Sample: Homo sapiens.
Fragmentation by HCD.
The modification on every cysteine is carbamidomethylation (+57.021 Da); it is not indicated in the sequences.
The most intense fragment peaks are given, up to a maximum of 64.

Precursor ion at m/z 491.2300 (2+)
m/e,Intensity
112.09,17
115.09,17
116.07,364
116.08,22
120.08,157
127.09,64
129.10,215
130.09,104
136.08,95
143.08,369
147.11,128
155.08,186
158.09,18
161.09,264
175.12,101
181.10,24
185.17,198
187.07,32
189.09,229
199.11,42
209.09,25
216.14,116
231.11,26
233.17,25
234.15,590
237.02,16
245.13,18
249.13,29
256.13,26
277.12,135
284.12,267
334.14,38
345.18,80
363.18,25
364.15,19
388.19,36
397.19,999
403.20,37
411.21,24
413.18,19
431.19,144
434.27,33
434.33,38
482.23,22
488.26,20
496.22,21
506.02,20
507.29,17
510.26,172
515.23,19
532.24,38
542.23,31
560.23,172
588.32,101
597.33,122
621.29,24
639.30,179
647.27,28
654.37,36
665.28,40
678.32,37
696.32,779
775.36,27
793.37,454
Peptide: STPGEFESK (very strong)
Molecular formula: C42H64N10O17 | Calculated mass: 980.4451 Da | Explained intensity: 75% | Species: Homo sapiens
Assignments: 397.19 (y7++); 696.32 (y6); 234.15 (y2); 793.37 (y7); 284.12 (PGE internal); 161.09 (a2); 189.09 (b2); 129.10 (y1-H2O); 155.08 (PG internal); 639.30 (y5); 560.23 (PGEFE internal); 510.26 (y4); 120.08 (imm F); 431.19 (PGEF internal); 277.12 (EF internal); 147.11 (y1); 216.14 (y2-H2O); 130.09 (y1-NH3); 345.18 (y3-H2O); 127.09 (PG-CO internal); 199.11 (TP internal); 334.14 (GEF internal); 678.32 (y6-H2O); 388.19 (y7-H2O++); 187.07 (GE internal); 249.13 (EF-CO internal); 647.27 (PGEFES internal); 775.36 (y7-H2O); 256.13 (TPG internal); 621.29 (y5-H2O); 181.10 (TP-H2O internal); 482.23 (precursor-H2O++); 364.15 (FES internal)